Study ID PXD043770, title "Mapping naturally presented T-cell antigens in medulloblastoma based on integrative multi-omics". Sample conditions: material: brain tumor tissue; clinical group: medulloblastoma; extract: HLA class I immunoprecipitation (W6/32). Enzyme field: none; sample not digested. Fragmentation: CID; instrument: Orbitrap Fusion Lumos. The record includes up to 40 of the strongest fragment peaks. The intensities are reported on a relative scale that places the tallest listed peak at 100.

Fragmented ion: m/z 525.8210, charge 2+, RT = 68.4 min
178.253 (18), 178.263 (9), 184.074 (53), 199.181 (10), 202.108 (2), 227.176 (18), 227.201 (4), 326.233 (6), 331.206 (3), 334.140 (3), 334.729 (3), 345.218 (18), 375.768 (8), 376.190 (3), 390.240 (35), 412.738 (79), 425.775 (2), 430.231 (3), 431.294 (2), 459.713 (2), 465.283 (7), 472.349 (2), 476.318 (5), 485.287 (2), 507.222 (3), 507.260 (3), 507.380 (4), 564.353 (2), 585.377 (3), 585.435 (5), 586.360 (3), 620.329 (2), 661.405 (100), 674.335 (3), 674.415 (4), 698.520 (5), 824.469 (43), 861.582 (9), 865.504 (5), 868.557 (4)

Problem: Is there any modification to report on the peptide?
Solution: No, none to report.

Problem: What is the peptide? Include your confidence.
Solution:
  LLYPVPLVH (very high, 99%)

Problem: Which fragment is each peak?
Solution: 465.28 y4; 564.35 y5; 661.41 y6; 331.21 y6++; 824.47 y7; 412.74 y7++; 227.18 b2; 390.24 b3; 586.36 b5; 199.18 a2

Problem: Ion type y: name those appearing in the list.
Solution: y4, y5, y6 and y7.

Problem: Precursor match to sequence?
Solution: Compared with the calculated m/z (525.8210), the error amounts to +0.1 ppm.